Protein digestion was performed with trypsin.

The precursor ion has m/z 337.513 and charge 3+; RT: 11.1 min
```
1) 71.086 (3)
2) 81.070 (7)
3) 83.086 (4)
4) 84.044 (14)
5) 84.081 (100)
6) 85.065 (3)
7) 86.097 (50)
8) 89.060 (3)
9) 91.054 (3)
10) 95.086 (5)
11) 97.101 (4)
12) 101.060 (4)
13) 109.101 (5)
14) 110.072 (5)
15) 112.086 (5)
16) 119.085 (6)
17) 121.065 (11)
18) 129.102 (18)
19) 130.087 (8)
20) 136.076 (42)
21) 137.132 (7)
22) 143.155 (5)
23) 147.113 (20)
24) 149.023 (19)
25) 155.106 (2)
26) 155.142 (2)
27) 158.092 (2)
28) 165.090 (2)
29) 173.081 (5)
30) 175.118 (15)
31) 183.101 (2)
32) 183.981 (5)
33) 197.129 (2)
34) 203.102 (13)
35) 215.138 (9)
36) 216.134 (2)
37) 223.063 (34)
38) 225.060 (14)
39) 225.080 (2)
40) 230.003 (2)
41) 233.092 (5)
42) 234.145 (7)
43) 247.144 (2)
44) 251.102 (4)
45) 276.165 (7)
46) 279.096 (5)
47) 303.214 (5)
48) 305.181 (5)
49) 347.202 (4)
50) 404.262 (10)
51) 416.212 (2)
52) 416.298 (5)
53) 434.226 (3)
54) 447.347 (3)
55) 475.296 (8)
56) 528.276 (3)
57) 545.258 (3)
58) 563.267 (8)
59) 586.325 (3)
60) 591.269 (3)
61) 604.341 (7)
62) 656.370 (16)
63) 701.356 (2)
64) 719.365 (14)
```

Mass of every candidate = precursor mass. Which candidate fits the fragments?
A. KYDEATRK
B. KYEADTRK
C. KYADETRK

It is A, KYDEATRK. Count the b and y ions that match: 6 for A, 4 for B and 4 for C.

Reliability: confident, 99%
Ion assignments: y1 = 147.113; y2 = 303.214; y3 = 404.262; y4 = 475.296; y5 = 604.341; y6 = 719.365; y1-18 = 129.102; y1-17 = 130.087; y5-18 = 586.325; y6-18 = 701.356; imm(E-18) = 84.044; imm(K-17) = 84.081; imm(R-17) = 112.086; imm(Y) = 136.076